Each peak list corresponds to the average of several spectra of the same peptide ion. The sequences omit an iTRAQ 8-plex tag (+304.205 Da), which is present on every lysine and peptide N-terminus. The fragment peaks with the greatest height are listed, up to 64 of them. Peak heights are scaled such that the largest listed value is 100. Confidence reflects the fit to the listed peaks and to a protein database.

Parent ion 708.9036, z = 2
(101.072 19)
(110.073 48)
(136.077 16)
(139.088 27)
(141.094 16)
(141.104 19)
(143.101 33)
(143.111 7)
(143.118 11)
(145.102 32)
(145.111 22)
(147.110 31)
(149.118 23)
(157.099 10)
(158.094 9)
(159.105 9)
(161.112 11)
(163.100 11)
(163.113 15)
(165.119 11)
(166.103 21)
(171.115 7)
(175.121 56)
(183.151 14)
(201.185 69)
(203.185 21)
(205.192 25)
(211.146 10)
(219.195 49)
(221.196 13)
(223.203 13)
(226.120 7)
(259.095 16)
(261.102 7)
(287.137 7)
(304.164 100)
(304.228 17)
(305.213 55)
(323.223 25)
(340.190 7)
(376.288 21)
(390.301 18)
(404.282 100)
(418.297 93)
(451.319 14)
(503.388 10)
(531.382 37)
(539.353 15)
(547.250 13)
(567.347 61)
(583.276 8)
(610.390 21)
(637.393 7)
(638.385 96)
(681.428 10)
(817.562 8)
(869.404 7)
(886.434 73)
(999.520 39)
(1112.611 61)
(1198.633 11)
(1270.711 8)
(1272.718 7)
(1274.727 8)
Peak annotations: 175.121 [y1], 304.164 [y2], 547.250 [y4], 886.434 [y7], 999.520 [y8], 418.297 [b1], 531.382 [b2], 158.094 [y1-NH3], 287.137 [y2-NH3], 869.404 [y7-NH3], 390.301 [a1], 503.388 [a2], 340.190 [internal PLE], 583.276 [internal PLEQD], 101.072 [immonium Q], 305.213 [intact tag]
Rank 1: LLPLEQDER
Est. probability: 0.99
Molecular formula: C55[13C]7H105N16[15N]O20 | Share of listed intensity explained: 33% | Protein: DNA gyrase subunit A (gyrA, P0AES4) | Location: 622-630 | Stretches of unproven order: P3-E5, Q6-D7

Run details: The specimen is from Escherichia coli. Note that fragmentation was by HCD.